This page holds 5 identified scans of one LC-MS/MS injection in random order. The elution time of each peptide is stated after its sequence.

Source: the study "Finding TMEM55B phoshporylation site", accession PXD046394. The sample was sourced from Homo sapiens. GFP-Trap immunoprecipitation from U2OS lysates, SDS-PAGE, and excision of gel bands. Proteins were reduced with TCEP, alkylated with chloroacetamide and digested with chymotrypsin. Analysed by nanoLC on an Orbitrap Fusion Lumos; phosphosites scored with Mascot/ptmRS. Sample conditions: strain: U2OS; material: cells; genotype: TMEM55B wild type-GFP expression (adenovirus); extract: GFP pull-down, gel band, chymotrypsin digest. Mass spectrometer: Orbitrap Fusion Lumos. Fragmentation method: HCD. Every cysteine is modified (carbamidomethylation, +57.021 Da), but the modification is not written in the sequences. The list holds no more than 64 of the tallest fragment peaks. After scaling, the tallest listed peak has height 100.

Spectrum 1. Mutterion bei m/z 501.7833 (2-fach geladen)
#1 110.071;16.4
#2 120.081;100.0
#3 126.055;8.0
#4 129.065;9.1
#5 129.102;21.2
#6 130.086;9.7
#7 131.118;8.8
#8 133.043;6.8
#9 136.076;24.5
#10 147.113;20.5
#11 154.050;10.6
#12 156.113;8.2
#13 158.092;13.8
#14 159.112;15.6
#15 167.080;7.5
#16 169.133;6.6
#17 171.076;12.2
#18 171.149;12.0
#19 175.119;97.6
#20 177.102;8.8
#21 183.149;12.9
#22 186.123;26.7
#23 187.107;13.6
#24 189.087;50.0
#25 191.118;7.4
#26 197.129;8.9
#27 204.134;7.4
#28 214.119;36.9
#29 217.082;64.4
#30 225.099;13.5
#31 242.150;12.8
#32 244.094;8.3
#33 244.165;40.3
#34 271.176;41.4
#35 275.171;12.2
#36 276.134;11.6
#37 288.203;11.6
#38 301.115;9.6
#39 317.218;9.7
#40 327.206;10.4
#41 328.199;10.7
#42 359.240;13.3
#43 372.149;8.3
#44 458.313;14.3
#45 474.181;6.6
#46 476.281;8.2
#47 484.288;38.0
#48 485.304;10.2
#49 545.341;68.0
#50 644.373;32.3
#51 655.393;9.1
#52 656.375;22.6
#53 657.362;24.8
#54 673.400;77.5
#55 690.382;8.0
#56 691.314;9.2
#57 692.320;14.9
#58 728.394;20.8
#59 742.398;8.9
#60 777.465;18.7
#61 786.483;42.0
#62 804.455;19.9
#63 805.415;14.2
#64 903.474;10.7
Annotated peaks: {"175.119": "y1 +R", "288.203": "y2 +L", "359.240": "y3 +A", "458.313": "y4 +V", "545.341": "y5 +S", "673.400": "y6 +Q", "786.483": "y7 +I", "217.082": "b2 +SE", "158.092": "y1-NH3", "271.176": "y2-NH3", "655.393": "y6-H2O", "656.375": "y6-NH3", "328.199": "y6-H2O(2+)", "189.087": "a2", "159.112": "internal-SV-CO", "187.107": "internal-SV", "242.150": "internal-IQ"}
Ranked matches:
* SEIQSVALR - 0.99
Elution time: 24.6 minutes

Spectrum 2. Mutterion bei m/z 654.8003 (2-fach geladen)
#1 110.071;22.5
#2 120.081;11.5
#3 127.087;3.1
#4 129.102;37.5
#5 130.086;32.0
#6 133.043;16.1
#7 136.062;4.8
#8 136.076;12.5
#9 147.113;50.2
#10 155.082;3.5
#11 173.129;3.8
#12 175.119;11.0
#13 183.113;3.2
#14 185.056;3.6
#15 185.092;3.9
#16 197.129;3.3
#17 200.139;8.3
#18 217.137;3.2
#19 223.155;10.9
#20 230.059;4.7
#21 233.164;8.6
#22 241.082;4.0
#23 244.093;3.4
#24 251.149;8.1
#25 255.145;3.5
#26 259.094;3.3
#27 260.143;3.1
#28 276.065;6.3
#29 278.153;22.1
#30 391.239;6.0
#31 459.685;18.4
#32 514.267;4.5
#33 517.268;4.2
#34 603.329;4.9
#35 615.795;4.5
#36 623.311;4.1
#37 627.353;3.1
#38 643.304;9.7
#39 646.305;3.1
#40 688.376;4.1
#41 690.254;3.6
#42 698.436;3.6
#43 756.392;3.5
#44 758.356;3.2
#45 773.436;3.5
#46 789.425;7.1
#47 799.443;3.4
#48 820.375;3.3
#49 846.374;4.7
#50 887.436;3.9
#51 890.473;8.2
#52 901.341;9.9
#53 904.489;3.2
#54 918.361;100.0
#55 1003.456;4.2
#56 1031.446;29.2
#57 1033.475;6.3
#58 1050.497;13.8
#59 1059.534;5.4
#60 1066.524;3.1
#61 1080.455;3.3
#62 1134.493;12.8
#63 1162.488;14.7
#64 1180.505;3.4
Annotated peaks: {"147.113": "y1 +K", "278.153": "y2 +M", "391.239": "y3 +I", "904.489": "y7", "517.268": "y8(2+) +E", "276.065": "b2 +CD", "690.254": "b5 +EER", "918.361": "b7 +LD", "459.685": "b7(2+)", "1031.446": "b8 +I", "1162.488": "b9 +M", "129.102": "y1-H2O", "130.086": "y1-NH3", "260.143": "y2-H2O", "901.341": "b7-NH3", "133.043": "a1", "1003.456": "a8", "1134.493": "a9", "241.082": "internal-EE-H2O", "259.094": "internal-EE"}
Ranked matches:
* CDEERLDIMK - 0.99
Elution time: 24.6 minutes

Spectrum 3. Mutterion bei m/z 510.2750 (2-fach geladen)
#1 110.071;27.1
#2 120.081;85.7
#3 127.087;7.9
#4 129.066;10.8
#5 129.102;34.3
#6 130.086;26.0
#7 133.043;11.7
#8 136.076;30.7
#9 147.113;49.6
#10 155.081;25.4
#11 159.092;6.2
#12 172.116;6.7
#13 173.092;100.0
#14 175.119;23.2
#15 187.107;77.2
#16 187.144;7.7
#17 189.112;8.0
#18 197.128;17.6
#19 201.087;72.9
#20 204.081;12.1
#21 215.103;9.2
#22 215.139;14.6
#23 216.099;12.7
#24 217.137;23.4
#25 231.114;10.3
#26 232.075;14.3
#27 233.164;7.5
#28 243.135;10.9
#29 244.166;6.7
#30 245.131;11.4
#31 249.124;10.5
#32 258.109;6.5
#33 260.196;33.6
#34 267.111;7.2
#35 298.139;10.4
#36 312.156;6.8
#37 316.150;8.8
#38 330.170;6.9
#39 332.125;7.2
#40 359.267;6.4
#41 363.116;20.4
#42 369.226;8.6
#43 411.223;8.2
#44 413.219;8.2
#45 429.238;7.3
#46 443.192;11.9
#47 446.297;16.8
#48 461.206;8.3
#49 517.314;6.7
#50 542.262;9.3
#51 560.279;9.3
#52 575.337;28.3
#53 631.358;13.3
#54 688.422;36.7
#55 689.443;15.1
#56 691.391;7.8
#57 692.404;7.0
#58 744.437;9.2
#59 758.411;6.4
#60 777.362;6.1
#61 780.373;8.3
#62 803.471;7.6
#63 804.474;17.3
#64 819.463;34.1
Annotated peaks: {"147.113": "y1 +K", "260.196": "y2 +I", "359.267": "y3 +V", "446.297": "y4 +S", "575.337": "y5 +E", "688.422": "y6 +L", "819.463": "y7 +M", "201.087": "b2 +AE", "332.125": "b3 +M", "129.102": "y1-H2O", "130.086": "y1-NH3", "215.139": "y4-NH3(2+)", "173.092": "a2", "298.139": "internal-ESV-H2O", "316.150": "internal-ESV", "461.206": "internal-MLES"}
Ranked matches:
* AEMLESVIK - 0.99
Elution time: 28.5 minutes

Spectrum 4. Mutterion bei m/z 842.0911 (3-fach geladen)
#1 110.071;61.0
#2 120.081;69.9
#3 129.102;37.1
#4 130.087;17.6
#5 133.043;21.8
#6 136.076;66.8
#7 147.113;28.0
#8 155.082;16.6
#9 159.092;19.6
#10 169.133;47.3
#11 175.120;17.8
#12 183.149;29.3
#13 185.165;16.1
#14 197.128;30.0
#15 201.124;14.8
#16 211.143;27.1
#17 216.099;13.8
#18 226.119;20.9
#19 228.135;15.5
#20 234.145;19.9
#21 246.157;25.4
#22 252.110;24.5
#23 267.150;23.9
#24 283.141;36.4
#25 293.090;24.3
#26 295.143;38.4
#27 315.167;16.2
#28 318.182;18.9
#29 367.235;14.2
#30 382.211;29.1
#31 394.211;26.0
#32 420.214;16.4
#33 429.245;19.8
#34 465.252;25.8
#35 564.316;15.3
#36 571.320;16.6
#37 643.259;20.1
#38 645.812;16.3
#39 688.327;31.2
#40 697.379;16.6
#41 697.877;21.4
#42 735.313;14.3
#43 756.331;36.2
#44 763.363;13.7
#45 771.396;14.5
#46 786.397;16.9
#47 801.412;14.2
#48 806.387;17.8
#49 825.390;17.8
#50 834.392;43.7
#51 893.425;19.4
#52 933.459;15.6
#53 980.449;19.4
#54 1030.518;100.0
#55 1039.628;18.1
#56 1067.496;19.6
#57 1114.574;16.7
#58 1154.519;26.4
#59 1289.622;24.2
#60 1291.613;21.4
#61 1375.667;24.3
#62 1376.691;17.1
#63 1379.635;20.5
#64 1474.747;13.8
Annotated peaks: {"147.113": "y1 +K", "420.214": "y4 +TGD", "267.150": "y5(2+) +L", "806.387": "y8 +GTD", "893.425": "y9 +S", "980.449": "y10 +S", "1067.496": "y11 +S", "1154.519": "y12 +S", "1379.635": "y14 +PQ", "1030.518": "y21(2+)", "295.143": "b2 +FF", "394.211": "b3 +V", "465.252": "b4 +A", "564.316": "b5 +V", "129.102": "y1-H2O", "130.087": "y1-NH3", "283.141": "internal-PGQ", "318.182": "internal-FVA", "367.235": "internal-VAVP", "382.211": "internal-VPGQ", "120.081": "immonium F"}
Ranked matches:
* FFVAVPGQVISPQSSSSGTDLTGDK - 0.99
Probably co-isolated: FNDEHIPDSPFVVPVASLSDDAR, 3+, precursor 843.07. Ions: y1 175.120, y2 246.157, b6 756.331, y7 763.363, y8 834.392, y9 933.459
Elution time: 34.5 minutes

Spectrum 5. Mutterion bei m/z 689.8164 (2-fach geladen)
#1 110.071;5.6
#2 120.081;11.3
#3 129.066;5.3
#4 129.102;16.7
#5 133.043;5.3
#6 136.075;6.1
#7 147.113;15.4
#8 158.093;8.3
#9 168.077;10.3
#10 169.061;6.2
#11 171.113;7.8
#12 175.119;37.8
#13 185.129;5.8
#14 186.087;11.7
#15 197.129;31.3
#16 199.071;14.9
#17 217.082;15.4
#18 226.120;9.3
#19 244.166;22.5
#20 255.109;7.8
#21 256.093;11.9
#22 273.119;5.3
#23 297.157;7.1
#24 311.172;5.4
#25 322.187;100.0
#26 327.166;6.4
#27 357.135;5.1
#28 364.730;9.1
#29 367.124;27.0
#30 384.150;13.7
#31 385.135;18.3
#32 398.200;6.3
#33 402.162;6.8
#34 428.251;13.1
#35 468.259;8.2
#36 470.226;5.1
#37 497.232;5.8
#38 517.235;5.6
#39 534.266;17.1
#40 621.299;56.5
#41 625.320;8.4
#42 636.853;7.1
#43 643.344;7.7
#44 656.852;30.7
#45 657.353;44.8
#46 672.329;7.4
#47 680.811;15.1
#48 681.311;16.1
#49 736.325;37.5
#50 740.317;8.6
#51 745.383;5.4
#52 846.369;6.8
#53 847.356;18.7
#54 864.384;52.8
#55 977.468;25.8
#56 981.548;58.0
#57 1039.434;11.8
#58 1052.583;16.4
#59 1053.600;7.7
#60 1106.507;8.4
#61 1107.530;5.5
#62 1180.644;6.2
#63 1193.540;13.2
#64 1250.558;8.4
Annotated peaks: {"175.119": "y1 +R", "322.187": "y2 +F", "534.266": "y4 +PD", "621.299": "y5 +S", "736.325": "y6 +D", "864.384": "y7 +Q", "977.468": "y8 +I", "1106.507": "y9 +E", "1193.540": "y10 +S", "1250.558": "y11 +G", "186.087": "b2 +QG", "273.119": "b3 +S", "402.162": "b4 +E", "517.235": "y4-NH3", "846.369": "y7-H2O", "847.356": "y7-NH3", "168.077": "b2-H2O", "169.061": "b2-NH3", "255.109": "b3-H2O", "256.093": "b3-NH3", "384.150": "b4-H2O", "385.135": "b4-NH3", "497.232": "b5-H2O", "740.317": "b7-H2O", "1039.434": "b10-H2O", "158.093": "a2", "680.811": "p-H2O(2+)", "199.071": "internal-SE-H2O", "217.082": "internal-SE", "120.081": "immonium F", "681.311": "p-H2O(2+)+i"}
Ranked matches:
* QGSEIQDSPDFR - 0.99
Elution time: 24.7 minutes